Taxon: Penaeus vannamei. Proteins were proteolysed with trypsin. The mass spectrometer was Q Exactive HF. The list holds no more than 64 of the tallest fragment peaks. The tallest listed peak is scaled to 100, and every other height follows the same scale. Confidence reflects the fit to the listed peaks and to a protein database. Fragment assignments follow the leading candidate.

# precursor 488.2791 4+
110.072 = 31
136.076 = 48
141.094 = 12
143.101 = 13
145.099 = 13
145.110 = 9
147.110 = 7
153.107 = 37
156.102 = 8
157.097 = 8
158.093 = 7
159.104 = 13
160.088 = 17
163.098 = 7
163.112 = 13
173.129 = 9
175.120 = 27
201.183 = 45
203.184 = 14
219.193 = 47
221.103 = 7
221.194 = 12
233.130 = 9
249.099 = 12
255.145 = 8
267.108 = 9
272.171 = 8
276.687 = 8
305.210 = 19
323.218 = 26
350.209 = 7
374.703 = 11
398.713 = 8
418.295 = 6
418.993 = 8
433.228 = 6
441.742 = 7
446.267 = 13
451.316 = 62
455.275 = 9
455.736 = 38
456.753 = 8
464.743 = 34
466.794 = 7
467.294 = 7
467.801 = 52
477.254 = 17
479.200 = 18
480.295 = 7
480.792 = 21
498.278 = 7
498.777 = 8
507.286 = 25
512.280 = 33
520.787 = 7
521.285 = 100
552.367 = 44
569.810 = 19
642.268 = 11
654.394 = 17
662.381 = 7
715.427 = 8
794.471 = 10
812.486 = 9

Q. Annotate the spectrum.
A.
| m/z | ion |
|---|---|
| 451.32 | y1 +K[+304.2054] |
| 552.37 | y2 +T |
| 276.69 | y2^2 |
| 715.43 | y3 +Y |
| 812.49 | y4 +P |
| 455.28 | y5^2 +P |
| 267.11 | b2 +EH |
| 350.21 | b3^2 +K[+304.2054] |
| 464.74 | b5^2 +DN |
| 521.29 | b6^2 +L |
| 569.81 | b7^2 +P |
| 794.47 | y4-H2O |
| 446.27 | y5-H2O^2 |
| 249.10 | b2-H2O |
| 398.71 | b4-H2O^2 |
| 455.74 | b5-H2O^2 |
| 512.28 | b6-H2O^2 |
| 662.38 | int. K[+304.2054]DN |
| 110.07 | imm H |
| 136.08 | imm Y |
| 305.21 | tag ion |

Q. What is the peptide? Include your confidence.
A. {"EHK[+304.2054]DNLPPYTK[+304.2054]": "99%"}

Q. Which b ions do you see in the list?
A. b2, b3, b5, b6 and b7.

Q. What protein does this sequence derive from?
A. Hemocyanin (A0A1Y0DT76), residues 407 to 417 (not unique: other genes encoding it, 5).

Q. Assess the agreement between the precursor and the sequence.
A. That is an error of +2.1 ppm, since the calculated m/z is 488.2781.

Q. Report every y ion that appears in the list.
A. y1, y2, y3, y4 and y5.